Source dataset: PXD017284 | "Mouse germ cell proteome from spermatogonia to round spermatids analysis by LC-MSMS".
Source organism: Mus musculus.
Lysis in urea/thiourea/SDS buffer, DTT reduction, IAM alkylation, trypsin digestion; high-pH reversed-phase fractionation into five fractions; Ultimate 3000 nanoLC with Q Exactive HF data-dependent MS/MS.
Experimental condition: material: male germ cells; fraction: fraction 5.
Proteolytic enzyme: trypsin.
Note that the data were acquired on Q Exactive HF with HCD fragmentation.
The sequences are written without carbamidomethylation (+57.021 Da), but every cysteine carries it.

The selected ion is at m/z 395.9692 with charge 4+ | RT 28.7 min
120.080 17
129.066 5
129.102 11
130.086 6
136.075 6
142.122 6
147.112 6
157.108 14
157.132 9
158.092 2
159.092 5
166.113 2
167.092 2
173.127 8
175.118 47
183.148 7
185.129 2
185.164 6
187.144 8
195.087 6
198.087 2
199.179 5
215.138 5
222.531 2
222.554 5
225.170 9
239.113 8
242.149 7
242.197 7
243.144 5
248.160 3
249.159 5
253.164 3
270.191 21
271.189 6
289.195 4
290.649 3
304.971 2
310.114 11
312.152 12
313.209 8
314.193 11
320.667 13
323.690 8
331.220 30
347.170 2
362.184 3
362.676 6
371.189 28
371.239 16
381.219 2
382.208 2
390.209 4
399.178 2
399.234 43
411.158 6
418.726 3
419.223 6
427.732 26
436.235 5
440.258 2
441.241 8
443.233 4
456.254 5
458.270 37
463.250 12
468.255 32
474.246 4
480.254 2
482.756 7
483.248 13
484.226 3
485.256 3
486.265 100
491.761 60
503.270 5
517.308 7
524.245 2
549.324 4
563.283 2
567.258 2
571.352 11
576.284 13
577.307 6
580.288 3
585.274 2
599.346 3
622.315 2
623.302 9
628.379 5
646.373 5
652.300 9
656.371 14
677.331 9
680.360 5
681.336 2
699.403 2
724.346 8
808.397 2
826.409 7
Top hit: RLESLGALTHGDRR (99%)
Modifications: none
Elemental formula: C65H113N25O21
Calculated monoisotopic mass: 1579.8543 Da
Matched intensity: 73%
Backbone bonds with an ion: 11 of 13
Protein match: Protein strawberry notch homolog 2 (Sbno2, Q7TNB8)
Position in protein: 866-879
Residues whose order the peaks leave open: R1-L2, G11-D12
Matched peaks:
486.265 b4
491.761 y9(2+)
175.118 y1
399.234 b3
458.270 a4
468.255 b4-H2O
331.220 y2
371.189 y6(2+)
427.732 y7(2+)
270.191 b2
371.239 a3
157.108 y1-H2O
656.371 b6
320.667 y5(2+)
483.248 y9-NH3(2+)
312.152 y5-NH3(2+)
463.250 y8(2+)
314.193 y2-NH3
571.352 a5
310.114 int. HGD
623.302 y5-NH3
157.132 int. AL-CO
313.209 y2-H2O
187.144 int. LT-CO
239.113 int. TH
724.346 y6-NH3
242.197 a2
482.756 y9-H2O(2+)
242.149 int. LGA
362.676 y6-NH3(2+)
411.158 int. THGD
195.087 int. HG
419.223 y7-NH3(2+)
503.270 y4
215.138 int. LT
628.379 a6
129.066 int. GA
418.726 y7-H2O(2+)
253.164 b2-NH3
599.346 b5
362.184 y6-H2O(2+)
485.256 y4-H2O
158.092 y1-NH3
185.129 int. AL
382.208 b3-NH3
622.315 y5-H2O
167.092 int. HG-CO
381.219 b3-H2O
166.113 y2(2+)